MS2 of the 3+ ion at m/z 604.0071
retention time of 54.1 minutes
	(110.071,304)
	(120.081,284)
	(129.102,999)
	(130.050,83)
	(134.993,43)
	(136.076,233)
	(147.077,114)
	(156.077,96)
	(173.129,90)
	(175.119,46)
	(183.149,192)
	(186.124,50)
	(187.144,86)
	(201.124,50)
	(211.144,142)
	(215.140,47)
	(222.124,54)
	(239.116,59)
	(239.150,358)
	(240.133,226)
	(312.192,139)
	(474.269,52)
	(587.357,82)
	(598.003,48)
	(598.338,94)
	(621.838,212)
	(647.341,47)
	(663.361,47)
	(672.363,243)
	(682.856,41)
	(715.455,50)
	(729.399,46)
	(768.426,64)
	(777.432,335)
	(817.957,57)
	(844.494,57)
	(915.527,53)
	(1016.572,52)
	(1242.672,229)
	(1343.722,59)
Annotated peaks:
- 474.269: y4
- 587.357: y5 +L
- 844.494: y7 +EK
- 915.527: y8 +A
- 1016.572: y9 +T
- 1242.672: y11 +PE
- 621.838: y11++
- 1343.722: y12 +T
- 672.363: y12++
- 777.432: y14++ +PI
- 663.361: y12-H2O++
- 768.426: y14-H2O++
- 239.150: b2-H2O
- 240.133: b2-NH3
- 120.081: b2-H2O++
- 598.003: prec-H2O+++
- 598.338: prec-NH3+++
- 183.149: int(PI-CO)
- 187.144: int(IT-CO)
- 211.144: int(PI)
- 215.140: int(IT)
- 312.192: int(PIT)
Interpretation: QKPITPETAEKLARDL, confident, 99%
Chemical formula: C79H136N22O26 | Calculated monoisotopic mass: 1808.9996 Da | Error: -0.1 ppm | Share of listed intensity explained: 56% | Backbone bonds with an ion: 8 of 15 | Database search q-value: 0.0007 | Order not fixed by the main ion series: Q1-K2, P3-I4, P6-E7, E10-K11, A13-L16

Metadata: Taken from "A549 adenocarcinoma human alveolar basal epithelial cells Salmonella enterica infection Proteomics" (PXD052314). Species in the dataset: Escherichia coli and Homo sapiens. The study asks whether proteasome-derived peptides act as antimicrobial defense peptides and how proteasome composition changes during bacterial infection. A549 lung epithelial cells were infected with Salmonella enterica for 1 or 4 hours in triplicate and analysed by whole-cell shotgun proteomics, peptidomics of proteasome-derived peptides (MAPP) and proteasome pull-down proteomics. Sample details: strain: A549; material: cells. No protease was added before measurement. Run on Orbitrap Exploris 480, fragmented with HCD.